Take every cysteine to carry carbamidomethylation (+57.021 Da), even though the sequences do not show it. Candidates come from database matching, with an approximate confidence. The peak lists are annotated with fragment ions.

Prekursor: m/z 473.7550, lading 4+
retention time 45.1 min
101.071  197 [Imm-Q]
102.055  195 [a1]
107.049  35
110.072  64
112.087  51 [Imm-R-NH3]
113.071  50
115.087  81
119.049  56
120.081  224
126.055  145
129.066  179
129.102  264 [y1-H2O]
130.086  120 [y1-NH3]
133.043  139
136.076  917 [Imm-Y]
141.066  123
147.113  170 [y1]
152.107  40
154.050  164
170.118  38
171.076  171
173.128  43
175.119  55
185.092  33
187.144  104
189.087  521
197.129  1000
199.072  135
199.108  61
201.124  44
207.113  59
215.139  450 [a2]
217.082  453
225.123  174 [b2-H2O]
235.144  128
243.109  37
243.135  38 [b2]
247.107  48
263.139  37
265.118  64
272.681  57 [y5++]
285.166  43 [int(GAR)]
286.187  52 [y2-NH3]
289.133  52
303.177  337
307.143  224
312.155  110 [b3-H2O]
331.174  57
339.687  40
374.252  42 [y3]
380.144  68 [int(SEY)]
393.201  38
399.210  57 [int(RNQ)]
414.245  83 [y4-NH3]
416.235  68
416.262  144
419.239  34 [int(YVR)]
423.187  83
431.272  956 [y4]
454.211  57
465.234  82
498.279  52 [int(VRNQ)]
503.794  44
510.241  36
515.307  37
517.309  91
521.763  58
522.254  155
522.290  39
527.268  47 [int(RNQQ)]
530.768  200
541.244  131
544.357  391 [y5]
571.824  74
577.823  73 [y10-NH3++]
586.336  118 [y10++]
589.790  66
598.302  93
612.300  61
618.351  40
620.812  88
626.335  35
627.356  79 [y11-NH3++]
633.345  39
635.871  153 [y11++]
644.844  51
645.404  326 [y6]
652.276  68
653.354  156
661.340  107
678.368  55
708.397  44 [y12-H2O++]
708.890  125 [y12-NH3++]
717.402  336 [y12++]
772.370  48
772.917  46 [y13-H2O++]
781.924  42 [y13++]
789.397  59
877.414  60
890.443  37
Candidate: ELSEYVRNQQTIGARK 0.99
Chemical formula: C80H134N26O27
Calculated monoisotopic mass: 1890.9912 Da
Bonds covered: 10 of 15
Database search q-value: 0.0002
Protein match: eIF5-mimic protein 2 (Bzw1, Q9CQC6)
Order not shown by the fragments: E1-L2, R7-Q10, A14-R15

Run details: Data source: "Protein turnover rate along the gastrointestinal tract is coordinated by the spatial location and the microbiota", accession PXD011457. Origin (species): Mus musculus. The sample: fraction: SAX fraction pH 11. Proteins were digested with trypsin. The peptide ions were fragmented by HCD.